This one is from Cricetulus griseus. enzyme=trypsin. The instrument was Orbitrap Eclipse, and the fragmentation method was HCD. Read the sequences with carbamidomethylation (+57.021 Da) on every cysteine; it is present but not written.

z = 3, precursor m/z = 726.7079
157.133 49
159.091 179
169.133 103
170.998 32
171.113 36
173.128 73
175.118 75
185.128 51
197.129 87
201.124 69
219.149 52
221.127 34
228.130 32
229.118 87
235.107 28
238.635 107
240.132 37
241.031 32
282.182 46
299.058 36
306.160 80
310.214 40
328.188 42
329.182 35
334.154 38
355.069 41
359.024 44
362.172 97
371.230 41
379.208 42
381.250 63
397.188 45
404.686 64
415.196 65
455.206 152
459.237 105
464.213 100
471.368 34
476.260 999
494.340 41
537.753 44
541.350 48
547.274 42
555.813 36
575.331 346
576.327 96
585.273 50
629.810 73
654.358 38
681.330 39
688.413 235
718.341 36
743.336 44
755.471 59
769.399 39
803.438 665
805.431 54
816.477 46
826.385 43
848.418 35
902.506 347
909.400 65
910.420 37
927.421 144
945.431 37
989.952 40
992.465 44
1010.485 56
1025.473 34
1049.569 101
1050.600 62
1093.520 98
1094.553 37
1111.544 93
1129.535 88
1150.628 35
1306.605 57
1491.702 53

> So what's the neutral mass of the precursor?
2177.102 Da, obtained as 3 × (m/z − 1.00728).

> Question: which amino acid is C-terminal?
R (arginine).

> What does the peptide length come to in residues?
Residue count: 20.

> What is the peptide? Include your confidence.
LAPVLCDGTTTFVDLVPGFR (secure, 99%)

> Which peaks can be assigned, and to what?
157.133 → a2
169.133 → int PV-CO
175.118 → y1
185.128 → b2
197.129 → int PV
201.124 → int DL-CO
229.118 → int DL
238.635 → y4++
282.182 → b3
310.214 → int PVL
328.188 → int VDL
362.172 → int FVD
379.208 → y3
381.250 → b4
459.237 → y4-NH3
476.260 → y4
494.340 → b5
575.331 → y5
654.358 → b6
688.413 → y6
769.399 → b7
803.438 → y7
902.506 → y8
1010.485 → b10-H2O
1049.569 → y9
1111.544 → b11-H2O
1129.535 → b11
1150.628 → y10

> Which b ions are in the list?
b2, b3, b4, b5, b6, b7 and b11.

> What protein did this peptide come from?
Centromere/kinetochore protein zw10 homolog (Zw10, G3ILM5), residues 563 to 582.

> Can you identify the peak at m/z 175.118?
The ion y1 accounts for m/z 175.118: the last residue (R), charge 1+.

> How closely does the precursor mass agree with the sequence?
Error in ppm: -7.9 (calculated m/z 726.7136).